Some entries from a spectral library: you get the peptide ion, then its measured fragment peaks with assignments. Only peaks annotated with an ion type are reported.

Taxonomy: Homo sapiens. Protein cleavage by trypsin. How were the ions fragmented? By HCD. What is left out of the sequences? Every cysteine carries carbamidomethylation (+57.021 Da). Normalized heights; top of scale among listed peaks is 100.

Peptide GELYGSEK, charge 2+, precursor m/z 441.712
129.102  3 y1-H2O
130.086  2 y1-NH3
136.075  8 Y immonium
147.113  5 y1
159.076  44 a2
187.071  58 b2
249.159  8 internal-LY-CO
258.145  2 y2-H2O
272.160  4 a3
276.155  3 y2
277.154  5 internal-LY
282.144  1 b3-H2O
292.140  3 y5(2+)
300.155  19 b3
348.681  18 y6(2+)
363.186  4 y3
402.197  5 y4-H2O
420.208  50 y4
432.708  11 precursor-H2O(2+)
435.223  2 a4
437.167  2 internal-YGSE
463.218  1 b4
565.260  3 y5-H2O
583.271  91 y5
678.346  2 y6-H2O
696.355  100 y6
807.383  2 y7-H2O
ID confidence: confident